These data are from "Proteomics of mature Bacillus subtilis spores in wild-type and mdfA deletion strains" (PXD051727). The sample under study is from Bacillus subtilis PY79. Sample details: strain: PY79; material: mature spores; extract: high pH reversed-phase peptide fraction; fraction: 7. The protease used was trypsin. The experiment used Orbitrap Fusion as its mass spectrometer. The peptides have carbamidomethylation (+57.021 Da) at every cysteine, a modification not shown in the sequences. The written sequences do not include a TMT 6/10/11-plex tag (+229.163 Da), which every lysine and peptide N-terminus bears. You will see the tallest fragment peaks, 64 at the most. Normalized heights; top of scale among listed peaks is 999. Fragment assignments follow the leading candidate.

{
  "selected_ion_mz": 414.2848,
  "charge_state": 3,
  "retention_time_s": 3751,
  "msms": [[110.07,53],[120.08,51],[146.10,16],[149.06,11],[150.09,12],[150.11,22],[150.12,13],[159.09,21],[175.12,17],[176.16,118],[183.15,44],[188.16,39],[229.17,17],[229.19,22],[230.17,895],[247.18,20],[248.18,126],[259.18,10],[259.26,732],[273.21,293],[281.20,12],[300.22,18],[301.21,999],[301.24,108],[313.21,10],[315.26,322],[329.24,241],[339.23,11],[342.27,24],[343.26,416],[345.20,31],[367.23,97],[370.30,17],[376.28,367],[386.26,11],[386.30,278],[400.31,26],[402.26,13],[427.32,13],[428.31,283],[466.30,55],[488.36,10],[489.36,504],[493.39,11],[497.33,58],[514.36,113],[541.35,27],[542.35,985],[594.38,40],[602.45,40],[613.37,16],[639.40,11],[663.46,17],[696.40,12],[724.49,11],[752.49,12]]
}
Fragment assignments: y(1) +K (376.28), y(2) +I (489.36), y(3) +L (602.45), b(1) +V (329.24), b(2) +V (428.31), b(3) +N (542.35), b(4) +P (639.40), b(5) +L (752.49), a(1) (301.24), a(2) (400.31), a(3) (514.36), a(5) (724.49), cleaved tag (230.17)
ID: VVNPLIK
Estimated confidence: firm, 98%
Modified residues: only the fixed ones; Theoretical neutral mass: 1239.8320 Da; Backbone bonds with an ion: 6 of 6; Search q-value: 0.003; Source protein: Flotillin-like protein FloA (floA, P54466); Residues: 59-65; Measured neutral mass: 1239.833 Da; Order not shown by the fragments: none